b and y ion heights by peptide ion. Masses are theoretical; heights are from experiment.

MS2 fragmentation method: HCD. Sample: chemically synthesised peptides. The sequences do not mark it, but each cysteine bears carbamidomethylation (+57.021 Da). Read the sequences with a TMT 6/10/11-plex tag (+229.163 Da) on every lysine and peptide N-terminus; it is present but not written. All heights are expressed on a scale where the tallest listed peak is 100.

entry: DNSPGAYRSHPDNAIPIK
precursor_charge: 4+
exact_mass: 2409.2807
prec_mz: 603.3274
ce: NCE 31
ions:
  586.413: 100  # y3
  571.271: 95  # b14(3+)
  547.592: 75  # b13(3+)
  293.710: 26  # y3(2+)
  657.823: 26  # b10(2+)
  376.276: 21  # y1
  856.403: 15  # b14(2+)
  509.578: 14  # b12(3+)
  489.360: 8  # y2
  912.945: 6  # b15(2+)
  820.884: 4  # b13(2+)
  608.966: 3  # b15(3+)
  763.863: 3  # b12(2+)
  546.272: 2  # b3
  345.197: 1  # b1
  545.778: 1  # b8(2+)
  699.497: 1  # y4

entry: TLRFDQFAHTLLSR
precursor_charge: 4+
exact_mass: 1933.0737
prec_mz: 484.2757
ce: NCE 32
ions:
  604.835: 100  # b8(2+)
  589.367: 52  # y5
  488.319: 48  # y4
  375.235: 40  # y3
  569.316: 40  # b7(2+)
  495.782: 32  # b6(2+)
  431.753: 30  # b5(2+)
  482.928: 30  # b10(3+)
  449.245: 26  # b9(3+)
  673.364: 14  # b9(2+)
  363.716: 10  # y6(2+)
  175.119: 8  # y1
  262.151: 8  # y2
  726.426: 8  # y6
  300.705: 4  # b3(2+)
  520.623: 4  # b11(3+)
  587.328: 4  # b13(3+)
  331.218: 2  # b1
  358.201: 2  # y9(3+)
  444.302: 2  # b2
  536.799: 2  # y9(2+)
  594.312: 2  # y10(2+)

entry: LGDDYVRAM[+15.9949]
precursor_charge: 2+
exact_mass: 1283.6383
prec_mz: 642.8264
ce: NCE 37
ions:
  630.330: 100  # b4
  793.393: 68  # b5
  515.303: 37  # b3
  524.785: 34  # b7(2+)
  892.461: 31  # b6
  343.254: 15  # b1
  166.053: 10  # y1
  655.323: 10  # y5
  237.090: 8  # y2
  770.350: 7  # y6
  560.303: 6  # b8(2+)
  400.276: 5  # b2
  942.399: 5  # y8
  393.191: 1  # y3

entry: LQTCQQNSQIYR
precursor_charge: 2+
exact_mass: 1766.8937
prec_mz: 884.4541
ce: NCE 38
ions:
  343.254: 100  # b1
  175.119: 80  # y1
  471.313: 67  # b2
  572.361: 27  # b3
  338.182: 26  # y2
  732.391: 25  # b4
  860.450: 23  # b5
  1425.654: 19  # y11
  1297.595: 17  # y10
  988.508: 16  # b6
  451.266: 13  # y3
  666.357: 12  # y5
  1196.548: 12  # y9
  908.458: 10  # y7
  1102.551: 10  # b7
  780.400: 9  # y6
  1036.517: 9  # y8
  1317.642: 9  # b9
  579.325: 8  # y4
  1593.789: 7  # b11
  1189.583: 6  # b8
  1430.726: 4  # b10

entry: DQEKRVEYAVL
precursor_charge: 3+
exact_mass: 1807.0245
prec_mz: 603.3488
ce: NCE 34
ions:
  789.438: 100  # b9(2+)
  345.197: 73  # b1
  603.874: 59  # y8(2+)
  132.102: 52  # y1
  732.425: 48  # y10(2+)
  753.919: 43  # b8(2+)
  231.170: 34  # y2
  602.298: 32  # b3
  672.388: 32  # b7(2+)
  838.972: 20  # b10(2+)
  480.282: 18  # b4(2+)
  473.256: 11  # b2
  558.332: 11  # b5(2+)
  607.867: 5  # b6(2+)
  668.395: 5  # y9(2+)

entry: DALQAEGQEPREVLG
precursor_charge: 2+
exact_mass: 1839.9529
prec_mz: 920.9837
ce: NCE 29
ions:
  670.388: 100  # y6
  345.197: 42  # b1
  1171.579: 42  # b9
  416.234: 33  # b2
  529.318: 33  # b3
  657.377: 33  # b4
  826.926: 25  # b13(2+)
  857.457: 25  # b6
  883.468: 25  # b14(2+)
  984.511: 25  # y9
  712.870: 17  # b11(2+)
  728.414: 17  # b5
  777.391: 17  # b12(2+)
  1184.591: 17  # y11
  1042.537: 8  # b8
  1312.649: 8  # y12
  1496.770: 8  # y14

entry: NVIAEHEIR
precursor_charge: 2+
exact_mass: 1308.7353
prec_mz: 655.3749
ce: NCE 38
ions:
  288.203: 100  # y2
  756.445: 82  # b5
  344.213: 57  # b1
  175.119: 54  # y1
  443.282: 53  # b2
  511.777: 49  # b7(2+)
  554.305: 48  # y4
  447.256: 40  # b6(2+)
  556.366: 35  # b3
  627.403: 32  # b4
  867.468: 23  # y7
  754.384: 21  # y6
  1022.547: 18  # b7
  893.504: 17  # b6
  966.537: 16  # y8
  568.319: 6  # b8(2+)
  683.347: 6  # y5
  417.246: 5  # y3